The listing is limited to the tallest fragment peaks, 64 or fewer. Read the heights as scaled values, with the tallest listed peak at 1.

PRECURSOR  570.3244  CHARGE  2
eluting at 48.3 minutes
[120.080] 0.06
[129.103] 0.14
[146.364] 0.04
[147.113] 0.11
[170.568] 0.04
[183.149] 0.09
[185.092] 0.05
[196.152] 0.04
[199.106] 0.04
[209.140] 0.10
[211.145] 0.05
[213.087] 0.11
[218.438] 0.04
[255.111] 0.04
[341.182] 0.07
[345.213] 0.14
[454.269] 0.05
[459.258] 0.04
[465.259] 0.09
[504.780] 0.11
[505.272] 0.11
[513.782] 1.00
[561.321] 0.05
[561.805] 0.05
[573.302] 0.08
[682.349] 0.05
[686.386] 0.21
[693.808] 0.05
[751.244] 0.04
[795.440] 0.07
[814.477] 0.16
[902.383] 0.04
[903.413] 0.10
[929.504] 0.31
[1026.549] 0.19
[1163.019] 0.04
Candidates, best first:
- LPDKINNPTK, probability 99%
Modifications: none; Chemical formula: C50H86N14O16; Matched intensity: 84%; From protein: Large ribosomal subunit protein mL44 (MRPL3, P36516); Position in protein: 127-136
Peak annotations: 129.103 = y(1)-H2O | 147.113 = y(1) | 183.149 = a(2) | 185.092 = internal PD-CO | 199.106 = internal PT | 211.145 = b(2) | 213.087 = internal PD | 341.182 = internal PDK | 345.213 = y(3) | 454.269 = b(4) | 459.258 = y(4) | 465.259 = y(8)(2+) | 504.780 = y(9)-H2O(2+) | 505.272 = y(9)-NH3(2+) | 513.782 = y(9)(2+) | 561.321 = p-H2O(2+) | 561.805 = p-NH3(2+) | 573.302 = y(5) | 682.349 = internal PDKINN | 686.386 = y(6) | 795.440 = b(7) | 814.477 = y(7) | 929.504 = y(8) | 1026.549 = y(9)

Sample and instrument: Organism of origin: Saccharomyces cerevisiae. Sample details: material: mitochondria. Digest: trypsin. The peptides were measured on Orbitrap Exploris 480.